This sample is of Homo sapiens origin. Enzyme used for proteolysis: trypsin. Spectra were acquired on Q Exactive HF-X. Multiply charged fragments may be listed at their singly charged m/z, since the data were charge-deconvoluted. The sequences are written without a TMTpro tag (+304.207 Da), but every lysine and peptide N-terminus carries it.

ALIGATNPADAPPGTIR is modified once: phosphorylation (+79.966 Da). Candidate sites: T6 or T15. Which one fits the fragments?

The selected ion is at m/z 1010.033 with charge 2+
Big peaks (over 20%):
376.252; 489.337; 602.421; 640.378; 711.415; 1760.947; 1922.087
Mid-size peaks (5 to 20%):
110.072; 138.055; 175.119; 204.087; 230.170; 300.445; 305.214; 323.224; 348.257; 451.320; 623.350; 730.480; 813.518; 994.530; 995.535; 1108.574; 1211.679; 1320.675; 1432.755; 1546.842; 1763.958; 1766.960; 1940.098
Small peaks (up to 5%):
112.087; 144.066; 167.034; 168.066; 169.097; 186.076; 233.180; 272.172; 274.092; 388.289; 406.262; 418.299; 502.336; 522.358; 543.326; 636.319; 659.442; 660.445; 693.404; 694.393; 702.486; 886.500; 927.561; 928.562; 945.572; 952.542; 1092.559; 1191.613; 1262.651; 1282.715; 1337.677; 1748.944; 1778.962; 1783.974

For y6 at 640.378, y7 at 711.415 and y11 at 1108.574, T6 gives a match and placement on T15 gives none. The modification resides on T6; written in full, ALIGAT(ph)NPADAPPGTIR.

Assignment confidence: 99%
Annotation:
  112.09 imm. R-NH3
  169.10 internal-PA
  175.12 y1
  305.21 tag ion
  348.26 a1
  376.25 b1
  489.34 b2
  543.33 y5
  602.42 b3
  623.35 y6-NH3
  640.38 y6
  659.44 b4
  693.40 y7-H2O
  694.39 y7-NH3
  702.49 a5
  711.42 y7
  730.48 b5
  813.52 b6-H3PO4
  927.56 b7-H3PO4
  928.56 b7-H3PO4 iso1
  994.53 y10
  1108.57 y11
  1191.61 y12-H3PO4
  1262.65 y13-H3PO4
  1432.76 y15-H3PO4